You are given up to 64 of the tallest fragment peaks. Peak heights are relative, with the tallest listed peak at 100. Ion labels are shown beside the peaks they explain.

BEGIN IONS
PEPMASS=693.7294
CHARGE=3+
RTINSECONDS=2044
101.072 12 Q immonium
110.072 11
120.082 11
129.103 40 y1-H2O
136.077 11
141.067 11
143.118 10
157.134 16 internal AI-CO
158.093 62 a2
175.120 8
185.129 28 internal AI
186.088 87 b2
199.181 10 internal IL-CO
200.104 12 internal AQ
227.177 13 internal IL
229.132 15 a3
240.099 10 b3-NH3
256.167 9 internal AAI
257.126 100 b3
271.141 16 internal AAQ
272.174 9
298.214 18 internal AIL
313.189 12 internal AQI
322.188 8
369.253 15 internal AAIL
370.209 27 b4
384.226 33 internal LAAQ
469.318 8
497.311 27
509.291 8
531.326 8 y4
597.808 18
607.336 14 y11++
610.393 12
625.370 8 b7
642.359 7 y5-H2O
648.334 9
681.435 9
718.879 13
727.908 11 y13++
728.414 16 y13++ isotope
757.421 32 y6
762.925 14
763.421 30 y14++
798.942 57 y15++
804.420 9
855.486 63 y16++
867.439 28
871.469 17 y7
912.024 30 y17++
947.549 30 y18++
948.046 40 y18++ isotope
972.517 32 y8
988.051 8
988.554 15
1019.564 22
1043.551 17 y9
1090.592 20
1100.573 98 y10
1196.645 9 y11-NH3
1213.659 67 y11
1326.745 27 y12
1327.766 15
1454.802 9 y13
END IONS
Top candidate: NAAILAAQIIGATNPEVREK
ID confidence: near certain
Modifications: none
Calculated mass: 2078.1484 Da
Backbone bonds with an ion: 14 of 19
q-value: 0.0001
Precursor neutral mass: 2078.166 Da
Residues whose order the peaks leave open: N1-A2, P15-E16, V17-K20

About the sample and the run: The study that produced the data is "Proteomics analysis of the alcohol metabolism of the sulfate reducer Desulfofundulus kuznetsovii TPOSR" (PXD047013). The analysed material came from Desulfofundulus sp. TPOSR. Conditions of this sample: strain: TPOSR (DSM 110707); genome: GCF_011393055.1; material: cells; treatment: lactate (20 mM) as electron donor; time: mid-exponential phase. The digestion used trypsin. The peptide ions were fragmented by HCD; the mass spectrometer was Orbitrap Exploris 480.